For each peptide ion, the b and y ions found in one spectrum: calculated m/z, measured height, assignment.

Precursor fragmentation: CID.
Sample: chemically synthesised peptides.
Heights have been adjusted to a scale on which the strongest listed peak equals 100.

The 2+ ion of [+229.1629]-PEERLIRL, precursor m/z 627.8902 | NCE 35
288.203 2 y2+
371.208 1 b4++
400.261 4 y6++
401.287 3 y3+
427.750 3 b5++
456.266 14 b2+
484.292 7 b6++
514.371 19 y4+
562.343 100 b7++
585.308 18 b3+
670.472 7 y5+
741.409 2 b4+
799.515 10 y6+
854.493 1 b5+
967.577 3 b6+

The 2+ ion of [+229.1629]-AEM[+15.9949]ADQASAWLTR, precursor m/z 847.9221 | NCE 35
276.167 2 y2+
301.207 12 b1+
389.251 7 y3+
402.722 11 y7++
430.250 35 b2+
559.783 5 y10++
575.330 8 y4+
577.285 9 b3+
646.367 9 y5+
648.322 6 b4+
697.822 1 y12++
733.399 11 y6+
763.349 61 b5+
804.436 10 y7+
891.408 6 b6+
932.495 100 y8+
962.445 5 b7+
1047.522 8 y9+
1049.477 9 b8+
1118.559 10 y10+
1120.514 15 b9+
1265.594 5 y11+
1306.594 2 b10+
1394.637 1 y12+
1419.678 1 b11+
1520.725 2 b12+

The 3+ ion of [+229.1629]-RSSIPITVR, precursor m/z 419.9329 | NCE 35
175.119 51 y1+
193.639 17 b1++
237.155 9 b2++
274.187 3 y2+
280.671 49 b3++
293.190 37 y5++
337.213 100 b4++
375.235 51 y3+
385.740 37 b5++
386.271 11 b1+
393.248 6 y7++
442.282 29 b6++
488.319 43 y4+
492.806 54 b7++
542.340 66 b8++
560.335 6 b3+
585.372 94 y5+
673.419 14 b4+
698.456 9 y6+
785.488 6 y7+
872.520 3 y8+
984.604 3 b7+

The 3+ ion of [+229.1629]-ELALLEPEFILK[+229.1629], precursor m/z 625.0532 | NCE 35
375.260 8 y4++
376.276 74 y1+
472.297 1 b2+
488.307 64 y6++
489.360 73 y2+
543.334 2 b3+
552.829 5 y7++
602.444 24 y3+
609.371 5 y8++
656.418 7 b4+
665.913 1 y9++
701.431 1 y10++
749.512 100 y4+
769.502 7 b5+
898.545 41 b6+
975.608 6 y6+
1124.640 4 b8+
1271.708 3 b9+

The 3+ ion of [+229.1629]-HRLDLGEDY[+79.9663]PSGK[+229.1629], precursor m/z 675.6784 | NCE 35
262.169 3 b2++
309.195 4 y4++
318.711 1 b3++
367.229 5 b1+
376.276 62 y1+
430.709 1 y5++
432.766 6 b5++
433.297 11 y2+
461.277 10 b6++
488.223 2 y6++
520.329 9 y3+
523.330 3 b2+
525.798 24 b7++
552.744 2 y7++
581.255 3 y8++
583.312 100 b8++
617.382 51 y4+
636.414 8 b3+
637.797 6 y9++
695.310 2 y10++
704.827 49 b9++
751.441 7 b4+
753.353 4 b10++
825.380 2 b12++
829.903 3 y12++
860.412 48 y5+
864.525 2 b5+
975.439 9 y6+
1050.589 1 b7+
1161.503 3 y8+
1165.616 1 b8+
1274.587 8 y9+
1408.646 1 b9+

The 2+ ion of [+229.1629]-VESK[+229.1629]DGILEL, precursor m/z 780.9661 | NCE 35
329.239 4 b1+
458.281 8 b2+
508.813 77 y7++
537.813 10 b6++
545.313 2 b3+
594.355 39 b7++
650.897 54 b8++
715.419 100 b9++
902.571 1 b4+
1016.619 2 y7+
1017.598 5 b5+
1103.651 7 y8+
1187.704 2 b7+
1232.694 5 y9+

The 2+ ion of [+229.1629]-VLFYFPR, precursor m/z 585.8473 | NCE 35
175.119 6 y1+
272.172 13 y2+
329.239 53 b1+
419.240 9 y3+
442.323 39 b2+
582.303 1 y4+
589.391 23 b3+
729.372 44 y5+
752.454 80 b4+
842.456 100 y6+
899.523 91 b5+
996.576 6 b6+